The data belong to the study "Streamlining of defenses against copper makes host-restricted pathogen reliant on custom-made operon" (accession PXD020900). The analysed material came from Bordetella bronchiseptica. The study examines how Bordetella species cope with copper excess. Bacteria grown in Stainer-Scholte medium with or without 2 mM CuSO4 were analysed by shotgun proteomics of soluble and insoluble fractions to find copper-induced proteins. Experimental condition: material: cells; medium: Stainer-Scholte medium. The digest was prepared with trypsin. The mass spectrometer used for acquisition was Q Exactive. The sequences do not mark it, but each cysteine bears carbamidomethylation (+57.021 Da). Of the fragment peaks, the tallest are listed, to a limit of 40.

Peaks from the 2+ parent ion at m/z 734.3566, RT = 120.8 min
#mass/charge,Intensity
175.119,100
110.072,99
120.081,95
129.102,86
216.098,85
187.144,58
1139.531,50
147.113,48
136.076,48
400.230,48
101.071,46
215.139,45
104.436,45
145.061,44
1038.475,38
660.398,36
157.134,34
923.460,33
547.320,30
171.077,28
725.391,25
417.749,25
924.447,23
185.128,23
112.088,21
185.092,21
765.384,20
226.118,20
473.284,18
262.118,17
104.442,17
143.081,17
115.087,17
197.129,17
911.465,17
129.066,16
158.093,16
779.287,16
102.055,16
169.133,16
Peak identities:
175.119  y1
473.284  y4
765.384  y6
923.460  y8
1038.475  y9
1139.531  y10
145.061  b2
216.098  b3
158.093  y1-NH3
102.055  E immonium
112.088  R-NH3 immonium
136.076  Y immonium
Ranking:
* SGALTDSAYENAIR (almost certain, 99%)
Elemental formula: C61H98N18O24
Mass error: -1.0 ppm
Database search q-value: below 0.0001
Taxon: Bordetella bronchiseptica
Order not fixed by the main ion series: S1-G2, S7-A8, Y9-E10, N11-I13